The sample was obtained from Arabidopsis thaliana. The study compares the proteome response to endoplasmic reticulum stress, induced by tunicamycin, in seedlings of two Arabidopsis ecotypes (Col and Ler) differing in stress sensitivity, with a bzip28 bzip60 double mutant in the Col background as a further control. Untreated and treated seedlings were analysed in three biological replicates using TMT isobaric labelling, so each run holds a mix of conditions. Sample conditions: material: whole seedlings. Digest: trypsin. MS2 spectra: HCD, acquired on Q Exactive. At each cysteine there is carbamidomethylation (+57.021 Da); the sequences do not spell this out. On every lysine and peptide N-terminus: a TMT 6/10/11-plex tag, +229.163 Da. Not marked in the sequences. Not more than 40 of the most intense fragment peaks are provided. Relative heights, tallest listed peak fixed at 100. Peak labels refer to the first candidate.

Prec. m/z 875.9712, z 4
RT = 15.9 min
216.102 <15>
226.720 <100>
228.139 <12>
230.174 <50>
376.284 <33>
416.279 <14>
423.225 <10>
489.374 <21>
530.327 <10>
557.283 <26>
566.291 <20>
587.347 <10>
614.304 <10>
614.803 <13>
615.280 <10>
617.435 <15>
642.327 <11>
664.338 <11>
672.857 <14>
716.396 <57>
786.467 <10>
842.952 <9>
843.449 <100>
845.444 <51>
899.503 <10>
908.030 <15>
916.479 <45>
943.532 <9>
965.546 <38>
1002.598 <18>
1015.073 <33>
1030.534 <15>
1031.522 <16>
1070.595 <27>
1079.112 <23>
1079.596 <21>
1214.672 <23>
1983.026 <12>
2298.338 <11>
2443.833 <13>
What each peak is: 376.28 (y(1) +K), 489.37 (y(2) +L), 617.44 (y(3) +Q), 1002.60 (y(6) +QEQ), 1214.67 (y(8) +PD), 786.47 (y(9)++ +K), 908.03 (y(11)++ +EN), 965.55 (y(12)++ +D), 1015.07 (y(13)++ +V), 1079.11 (y(14)++ +Q), 416.28 (b(2) +SV), 530.33 (b(3) +N), 587.35 (b(4) +G), 716.40 (b(5) +E), 845.44 (b(6) +E), 916.48 (b(7) +A), 1030.53 (b(8) +N), 899.50 (y(11)-NH3++), 1070.60 (y(14)-NH3++), 216.10 (int NT), 228.14 (int VQ), 230.17 (cleaved tag), 1031.52 (b(8) isotope), 1079.60 (y(14)++ isotope)
Rank 1: SVNGEEANTNVQVDENKPDQEQQLK (confident)
Theoretical neutral mass: 3499.7999 Da; Precursor error: +15.9 ppm; Intensity explained: 61%; Bond coverage: 17 of 24; Residues whose order the peaks leave open: S1-V2, T9-V11, E15-N16, P18-D19, Q20-Q22